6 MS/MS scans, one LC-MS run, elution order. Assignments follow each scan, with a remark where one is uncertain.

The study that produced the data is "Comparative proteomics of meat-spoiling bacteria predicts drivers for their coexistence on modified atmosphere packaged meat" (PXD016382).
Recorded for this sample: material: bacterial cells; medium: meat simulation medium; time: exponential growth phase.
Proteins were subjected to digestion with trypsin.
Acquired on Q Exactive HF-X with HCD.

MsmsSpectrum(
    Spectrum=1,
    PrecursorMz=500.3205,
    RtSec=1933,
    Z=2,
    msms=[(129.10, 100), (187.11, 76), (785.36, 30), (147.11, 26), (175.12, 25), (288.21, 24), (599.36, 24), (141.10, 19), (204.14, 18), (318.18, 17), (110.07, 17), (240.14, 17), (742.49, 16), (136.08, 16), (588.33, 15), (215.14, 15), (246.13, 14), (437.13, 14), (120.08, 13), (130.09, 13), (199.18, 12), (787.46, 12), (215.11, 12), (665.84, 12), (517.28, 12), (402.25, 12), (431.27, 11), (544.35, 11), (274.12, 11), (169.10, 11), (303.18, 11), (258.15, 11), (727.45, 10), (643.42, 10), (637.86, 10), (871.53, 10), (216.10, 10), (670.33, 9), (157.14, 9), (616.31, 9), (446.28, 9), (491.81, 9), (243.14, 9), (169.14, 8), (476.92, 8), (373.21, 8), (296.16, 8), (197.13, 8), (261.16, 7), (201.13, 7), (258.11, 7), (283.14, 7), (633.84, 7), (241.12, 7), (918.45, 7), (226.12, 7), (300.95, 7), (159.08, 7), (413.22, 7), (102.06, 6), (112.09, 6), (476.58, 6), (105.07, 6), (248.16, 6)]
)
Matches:
1) IVDKIGNLK	0.90
Monoisotopic mass: 998.6124 Da
Backbone bonds with an ion: 4 of 8
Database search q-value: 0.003
Residues the ladder does not order: I1-V2, D3-K4, G6-L8
Fragment assignments: 129.10 y1-H2O, 130.09 y1-NH3, 147.11 y1, 431.27 y4, 491.81 p-NH3(2+), 544.35 y5, 787.46 y7

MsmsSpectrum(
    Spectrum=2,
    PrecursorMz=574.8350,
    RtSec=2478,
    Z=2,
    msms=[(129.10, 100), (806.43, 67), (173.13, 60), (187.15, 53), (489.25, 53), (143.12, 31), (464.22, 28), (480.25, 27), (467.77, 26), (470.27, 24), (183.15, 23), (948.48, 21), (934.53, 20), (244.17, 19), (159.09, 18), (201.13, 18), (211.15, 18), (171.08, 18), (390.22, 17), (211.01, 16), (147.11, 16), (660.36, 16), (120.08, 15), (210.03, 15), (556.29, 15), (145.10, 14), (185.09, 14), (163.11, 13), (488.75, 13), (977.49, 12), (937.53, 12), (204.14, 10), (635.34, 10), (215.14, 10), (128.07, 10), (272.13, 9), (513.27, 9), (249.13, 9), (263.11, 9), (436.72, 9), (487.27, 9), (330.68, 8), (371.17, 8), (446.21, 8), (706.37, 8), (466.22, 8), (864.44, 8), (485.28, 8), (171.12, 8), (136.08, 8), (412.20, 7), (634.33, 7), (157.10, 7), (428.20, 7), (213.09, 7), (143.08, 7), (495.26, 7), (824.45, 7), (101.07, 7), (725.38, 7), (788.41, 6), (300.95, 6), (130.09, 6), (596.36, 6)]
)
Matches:
1) TLKPWQTFK	0.90
Monoisotopic mass: 1147.6390 Da
Backbone bonds with an ion: 3 of 8
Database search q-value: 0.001
Residues the ladder does not order: T1-L2, P4-F8
Fragment assignments: 101.07 imm. Q, 120.08 imm. F, 129.10 y1-H2O, 130.09 y1-NH3, 147.11 y1, 159.09 imm. W, 187.15 a2, 215.14 b2, 412.20 int(PWQ), 467.77 y7(2+), 788.41 y6-H2O, 806.43 y6, 934.53 y7

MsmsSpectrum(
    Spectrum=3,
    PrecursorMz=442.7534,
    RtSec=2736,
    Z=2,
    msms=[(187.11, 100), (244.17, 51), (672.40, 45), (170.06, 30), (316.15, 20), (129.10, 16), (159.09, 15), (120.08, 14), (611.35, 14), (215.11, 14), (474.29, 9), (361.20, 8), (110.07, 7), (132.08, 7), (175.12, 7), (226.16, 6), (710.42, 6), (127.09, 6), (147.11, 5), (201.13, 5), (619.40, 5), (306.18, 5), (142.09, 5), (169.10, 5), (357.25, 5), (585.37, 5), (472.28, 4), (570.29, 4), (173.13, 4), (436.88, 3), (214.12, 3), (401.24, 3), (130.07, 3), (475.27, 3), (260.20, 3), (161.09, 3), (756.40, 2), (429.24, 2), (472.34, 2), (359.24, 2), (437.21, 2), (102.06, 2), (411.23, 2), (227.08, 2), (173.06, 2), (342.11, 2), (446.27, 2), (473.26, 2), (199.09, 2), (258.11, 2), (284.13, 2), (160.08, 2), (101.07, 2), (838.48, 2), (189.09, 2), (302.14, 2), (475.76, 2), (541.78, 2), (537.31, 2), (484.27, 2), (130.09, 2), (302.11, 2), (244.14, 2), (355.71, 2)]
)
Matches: not identified

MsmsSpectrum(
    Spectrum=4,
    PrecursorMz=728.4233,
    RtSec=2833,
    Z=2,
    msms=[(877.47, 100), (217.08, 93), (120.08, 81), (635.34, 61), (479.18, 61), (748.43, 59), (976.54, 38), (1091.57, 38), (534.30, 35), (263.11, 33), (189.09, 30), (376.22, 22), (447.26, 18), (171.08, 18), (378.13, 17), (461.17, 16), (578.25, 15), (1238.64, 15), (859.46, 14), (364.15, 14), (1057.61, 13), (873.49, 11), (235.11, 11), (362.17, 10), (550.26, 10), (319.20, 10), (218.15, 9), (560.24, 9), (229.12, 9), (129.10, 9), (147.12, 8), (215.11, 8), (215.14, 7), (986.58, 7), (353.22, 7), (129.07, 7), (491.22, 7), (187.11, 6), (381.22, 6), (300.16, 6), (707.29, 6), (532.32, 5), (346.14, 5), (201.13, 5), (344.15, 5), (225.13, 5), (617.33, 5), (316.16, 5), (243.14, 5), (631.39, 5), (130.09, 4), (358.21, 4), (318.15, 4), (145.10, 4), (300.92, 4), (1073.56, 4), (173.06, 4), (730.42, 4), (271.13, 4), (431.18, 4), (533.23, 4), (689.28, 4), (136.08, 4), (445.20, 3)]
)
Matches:
1) ELGVAINQVGSQIK	0.90
Monoisotopic mass: 1454.8093 Da
Backbone bonds with an ion: 8 of 13
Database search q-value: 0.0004
Residues the ladder does not order: E1-L2, N7-Q8, G10-I13
Fragment assignments: 129.10 y1-H2O, 130.09 y1-NH3, 147.12 y1, 215.14 a2, 225.13 b2-H2O, 243.14 b2, 300.16 b3, 381.22 b4-H2O, 532.32 y5, 631.39 y6, 873.49 y8, 986.58 y9, 1057.61 y10
Probable second peptide in the scan: TDFDVELTSAGTAK, 2+, precursor 727.86. Ions: 217.08 b2, 218.15 y2, 319.20 y3, 364.15 b3, 376.22 y4, 447.26 y5, 479.18 b4, 534.30 y6, 578.25 b5, 635.34 y7, 707.29 b6, 748.43 y8, 877.47 y9, 976.54 y10, 1091.57 y11, 1238.64 y12

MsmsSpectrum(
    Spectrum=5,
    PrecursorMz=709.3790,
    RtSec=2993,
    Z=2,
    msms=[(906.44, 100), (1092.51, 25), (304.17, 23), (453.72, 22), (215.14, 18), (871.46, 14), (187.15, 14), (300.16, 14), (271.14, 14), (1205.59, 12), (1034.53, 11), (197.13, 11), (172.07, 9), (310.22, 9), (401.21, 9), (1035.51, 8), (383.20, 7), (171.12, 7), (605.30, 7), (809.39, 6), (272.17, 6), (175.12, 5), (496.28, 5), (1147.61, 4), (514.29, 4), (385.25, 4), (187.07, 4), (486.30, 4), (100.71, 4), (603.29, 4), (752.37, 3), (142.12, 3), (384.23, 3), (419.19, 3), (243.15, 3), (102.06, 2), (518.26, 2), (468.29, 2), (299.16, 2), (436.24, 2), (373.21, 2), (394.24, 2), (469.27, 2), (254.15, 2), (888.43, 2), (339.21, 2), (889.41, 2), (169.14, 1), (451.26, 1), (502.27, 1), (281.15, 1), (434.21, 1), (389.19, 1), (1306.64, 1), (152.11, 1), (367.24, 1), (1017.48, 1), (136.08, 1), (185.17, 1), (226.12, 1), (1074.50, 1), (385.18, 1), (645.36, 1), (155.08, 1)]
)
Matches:
1) GNVIYPEVLEER	0.99
Monoisotopic mass: 1416.7249 Da
Backbone bonds with an ion: 7 of 11
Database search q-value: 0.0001
Residues the ladder does not order: G1-N2, P6-E7, V8-E10
Fragment assignments: 102.06 imm. E, 136.08 imm. Y, 172.07 b2, 175.12 y1, 243.15 a3, 271.14 b3, 304.17 y2, 384.23 b4, 436.24 y7(2+), 645.36 y5, 871.46 y7, 1034.53 y8, 1147.61 y9
Probable second peptide in the scan: LTLGEPGFSVDER, 2+, precursor 710.37. Ions: 215.14 b2, 385.25 b4, 419.19 y3, 514.29 b5, 518.26 y4, 605.30 y5, 752.37 y6, 809.39 y7, 906.44 y8, 1092.51 y10, 1205.59 y11, 1306.64 y12

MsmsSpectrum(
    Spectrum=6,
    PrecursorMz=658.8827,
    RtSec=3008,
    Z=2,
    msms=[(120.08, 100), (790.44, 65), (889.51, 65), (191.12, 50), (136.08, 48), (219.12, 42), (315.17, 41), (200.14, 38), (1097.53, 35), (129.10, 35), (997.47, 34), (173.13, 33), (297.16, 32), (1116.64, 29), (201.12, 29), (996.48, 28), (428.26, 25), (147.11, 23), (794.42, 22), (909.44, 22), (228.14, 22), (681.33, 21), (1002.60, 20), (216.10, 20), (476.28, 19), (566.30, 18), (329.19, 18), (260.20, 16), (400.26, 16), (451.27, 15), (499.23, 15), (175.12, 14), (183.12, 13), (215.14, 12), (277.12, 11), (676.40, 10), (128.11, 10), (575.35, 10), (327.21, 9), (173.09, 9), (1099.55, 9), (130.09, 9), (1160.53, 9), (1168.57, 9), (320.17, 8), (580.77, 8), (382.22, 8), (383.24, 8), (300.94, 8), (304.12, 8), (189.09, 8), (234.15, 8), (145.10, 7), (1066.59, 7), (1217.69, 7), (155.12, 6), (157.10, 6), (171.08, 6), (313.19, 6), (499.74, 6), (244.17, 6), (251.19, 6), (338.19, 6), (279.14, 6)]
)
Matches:
1) VTNLVNTVSELK	0.99
Monoisotopic mass: 1315.7347 Da
Backbone bonds with an ion: 10 of 11
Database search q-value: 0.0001
Residues the ladder does not order: S9-E10
Fragment assignments: 129.10 y1-H2O, 130.09 y1-NH3, 147.11 y1, 173.13 a2, 183.12 b2-H2O, 201.12 b2, 260.20 y2, 297.16 b3-H2O, 315.17 b3, 327.21 int(NLV), 329.19 int(TNL), 428.26 b4, 476.28 y4, 575.35 y5, 676.40 y6, 790.44 y7, 889.51 y8, 1002.60 y9, 1116.64 y10, 1217.69 y11